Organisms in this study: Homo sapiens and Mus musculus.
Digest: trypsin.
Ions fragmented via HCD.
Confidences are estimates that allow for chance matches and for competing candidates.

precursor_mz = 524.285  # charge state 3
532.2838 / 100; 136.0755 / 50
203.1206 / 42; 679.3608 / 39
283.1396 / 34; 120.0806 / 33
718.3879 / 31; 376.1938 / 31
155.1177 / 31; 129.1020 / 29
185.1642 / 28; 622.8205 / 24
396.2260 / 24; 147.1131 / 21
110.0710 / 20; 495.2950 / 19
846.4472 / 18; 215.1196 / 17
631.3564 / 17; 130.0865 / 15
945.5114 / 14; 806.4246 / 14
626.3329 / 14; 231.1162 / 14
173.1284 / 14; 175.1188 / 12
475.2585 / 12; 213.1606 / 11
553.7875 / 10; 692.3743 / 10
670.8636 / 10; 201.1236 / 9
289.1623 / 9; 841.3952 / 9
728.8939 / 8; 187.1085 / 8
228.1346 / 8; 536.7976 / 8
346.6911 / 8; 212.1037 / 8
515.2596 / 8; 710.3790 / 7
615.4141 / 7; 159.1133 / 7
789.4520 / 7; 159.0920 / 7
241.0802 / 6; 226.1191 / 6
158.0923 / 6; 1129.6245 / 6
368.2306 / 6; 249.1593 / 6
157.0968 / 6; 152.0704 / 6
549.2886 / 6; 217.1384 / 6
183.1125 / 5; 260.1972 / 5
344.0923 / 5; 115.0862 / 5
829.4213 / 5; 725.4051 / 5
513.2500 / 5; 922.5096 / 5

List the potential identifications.
VMPNAIVQSVGVSGGR
Certainty: very high, 99%

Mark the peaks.
175.1188 y1; 289.1623 y3; 376.1938 y4; 475.2585 y5; 532.2838 y6; 631.3564 y7; 718.3879 y8; 846.4472 y9; 945.5114 y10; 1129.6245 y12; 670.8636 y14++; 231.1162 b2; 513.2500 b5; 626.3329 b6; 725.4051 b7; 158.0923 y1-NH3; 515.2596 y6-NH3; 829.4213 y9-NH3; 203.1206 a2; 283.1396 int PNA; 396.2260 int PNAI; 495.2950 int PNAIV